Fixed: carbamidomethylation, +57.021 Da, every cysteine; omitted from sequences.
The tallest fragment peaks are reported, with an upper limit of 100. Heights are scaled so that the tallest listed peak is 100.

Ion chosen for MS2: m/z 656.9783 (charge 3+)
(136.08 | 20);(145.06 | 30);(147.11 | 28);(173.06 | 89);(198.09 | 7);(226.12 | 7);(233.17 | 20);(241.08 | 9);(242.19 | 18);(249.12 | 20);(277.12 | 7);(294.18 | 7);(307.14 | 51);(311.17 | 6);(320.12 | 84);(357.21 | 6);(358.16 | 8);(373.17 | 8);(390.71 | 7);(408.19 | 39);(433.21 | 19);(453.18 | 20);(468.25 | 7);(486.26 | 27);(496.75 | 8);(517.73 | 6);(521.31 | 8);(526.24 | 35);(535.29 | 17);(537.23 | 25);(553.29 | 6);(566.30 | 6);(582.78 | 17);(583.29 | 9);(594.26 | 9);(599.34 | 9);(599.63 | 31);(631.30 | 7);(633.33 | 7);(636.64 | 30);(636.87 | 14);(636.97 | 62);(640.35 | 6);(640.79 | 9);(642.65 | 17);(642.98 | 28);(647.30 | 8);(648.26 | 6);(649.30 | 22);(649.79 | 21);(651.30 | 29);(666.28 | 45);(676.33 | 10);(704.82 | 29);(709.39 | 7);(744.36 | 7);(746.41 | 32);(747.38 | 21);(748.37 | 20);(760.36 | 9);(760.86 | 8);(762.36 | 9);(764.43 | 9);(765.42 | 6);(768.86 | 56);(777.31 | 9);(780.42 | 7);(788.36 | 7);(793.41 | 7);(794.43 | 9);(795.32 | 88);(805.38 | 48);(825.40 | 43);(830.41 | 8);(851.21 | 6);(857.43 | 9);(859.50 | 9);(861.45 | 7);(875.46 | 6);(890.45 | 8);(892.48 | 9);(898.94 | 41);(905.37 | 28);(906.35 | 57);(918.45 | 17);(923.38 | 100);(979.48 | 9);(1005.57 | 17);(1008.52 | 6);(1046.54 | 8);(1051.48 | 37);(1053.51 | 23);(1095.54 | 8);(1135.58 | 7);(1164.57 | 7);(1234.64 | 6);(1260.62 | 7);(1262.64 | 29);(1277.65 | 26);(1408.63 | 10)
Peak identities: 147.11 (y1 +K), 307.14 (y2 +C), 408.19 (y3 +T), 537.23 (y4 +E), 666.28 (y5 +E), 795.32 (y6 +E), 923.38 (y7 +Q), 1051.48 (y8 +K), 526.24 (y8^2), 1164.57 (y9 +I), 582.78 (y9^2), 647.30 (y10^2 +E), 1408.63 (y11 +D), 704.82 (y11^2), 768.86 (y12^2 +K), 825.40 (y13^2 +L), 898.94 (y14^2 +F), 599.63 (y14^3), 173.06 (b1 +(+43.01)-E), 320.12 (b2 +F), 433.21 (b3 +L), 676.33 (b5 +KD), 805.38 (b6 +E), 918.45 (b7 +I), 1046.54 (b8 +K), 648.26 (y5-H2O), 777.31 (y6-H2O), 905.37 (y7-H2O), 906.35 (y7-NH3), 453.18 (y7-H2O^2), 517.73 (y8-NH3^2), 760.36 (y12-NH3^2), 788.36 (b6-NH3), 145.06 (a1), 651.30 (precursor-NH3^3), 242.19 (int. LK), 357.21 (int. LKD), 358.16 (int. DEI), 373.17 (int. KDE), 486.26 (int. LKDE)
Match: (+43.01)-EFLKDEIKQEEETCK, near certain
PTMs: carbamylation on the N-terminus
Molecular formula: C83H133N21O32S
Explained intensity: 62%
Backbone bonds with an ion: 14 of 14
Protein match: Remodeling and spacing factor 1 (RSF1, Q96T23)
Residues: 412-426
Residues whose order the peaks leave open: none

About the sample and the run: Species sampled: Homo sapiens. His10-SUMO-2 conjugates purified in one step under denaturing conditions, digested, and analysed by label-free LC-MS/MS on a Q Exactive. The sample: strain: U2OS; treatment: untreated; time: 0 h; extract: His10-SUMO-2 conjugate purification (denaturing). Digestion enzyme: trypsin. The technique used to fragment the peptides was HCD.